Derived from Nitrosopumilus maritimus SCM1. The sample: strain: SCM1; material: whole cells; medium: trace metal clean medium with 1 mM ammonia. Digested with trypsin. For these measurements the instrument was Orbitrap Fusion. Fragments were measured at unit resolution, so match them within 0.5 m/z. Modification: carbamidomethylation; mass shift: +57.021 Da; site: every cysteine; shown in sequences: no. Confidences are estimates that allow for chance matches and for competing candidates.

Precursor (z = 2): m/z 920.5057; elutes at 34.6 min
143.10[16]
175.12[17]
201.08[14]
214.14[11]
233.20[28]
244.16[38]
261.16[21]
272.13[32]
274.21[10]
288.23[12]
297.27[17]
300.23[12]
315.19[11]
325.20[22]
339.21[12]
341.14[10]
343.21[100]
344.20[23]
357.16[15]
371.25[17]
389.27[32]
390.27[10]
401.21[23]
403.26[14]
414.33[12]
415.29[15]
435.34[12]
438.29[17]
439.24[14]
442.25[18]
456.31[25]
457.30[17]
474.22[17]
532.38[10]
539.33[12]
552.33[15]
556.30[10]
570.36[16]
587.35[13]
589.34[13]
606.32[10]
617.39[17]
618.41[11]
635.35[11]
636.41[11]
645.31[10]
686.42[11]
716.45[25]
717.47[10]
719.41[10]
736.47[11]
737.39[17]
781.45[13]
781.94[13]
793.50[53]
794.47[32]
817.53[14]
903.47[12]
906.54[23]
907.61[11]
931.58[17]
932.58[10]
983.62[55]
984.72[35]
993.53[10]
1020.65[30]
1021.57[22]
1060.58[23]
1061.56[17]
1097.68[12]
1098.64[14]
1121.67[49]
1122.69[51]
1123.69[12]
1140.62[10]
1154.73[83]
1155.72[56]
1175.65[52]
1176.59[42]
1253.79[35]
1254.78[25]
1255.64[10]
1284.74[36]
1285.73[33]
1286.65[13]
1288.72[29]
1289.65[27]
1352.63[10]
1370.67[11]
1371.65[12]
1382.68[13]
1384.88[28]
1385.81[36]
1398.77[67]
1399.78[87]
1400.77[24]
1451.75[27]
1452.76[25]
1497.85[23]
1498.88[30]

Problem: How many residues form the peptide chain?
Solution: It contains 18 residues.

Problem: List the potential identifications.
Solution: {"ENVIMVGNPAVVSLNGVK": "very high"}

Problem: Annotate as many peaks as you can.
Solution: 244.16 [b2], 315.19 [a3], 325.20 [b3-H2O], 343.21 [b3], 438.29 [b4-H2O], 456.31 [b4], 570.36 [b5-NH3], 587.35 [b5], 617.39 [y6], 686.42 [b6], 716.45 [y7], 717.47 [y7 isotope], 983.62 [y10], 984.72 [y10 isotope], 1097.68 [y11], 1154.73 [y12], 1155.72 [y12 isotope], 1253.79 [y13], 1254.78 [y13 isotope], 1384.88 [y14], 1497.85 [y15]

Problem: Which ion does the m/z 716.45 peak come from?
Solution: m/z 716.45 represents y7, namely the last 7 residues (VSLNGVK), charge 1+.

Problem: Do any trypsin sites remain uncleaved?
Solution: Zero.

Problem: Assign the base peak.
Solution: m/z 343.21 is labelled b3, which refers to the first 3 residues (ENV), charge 1+.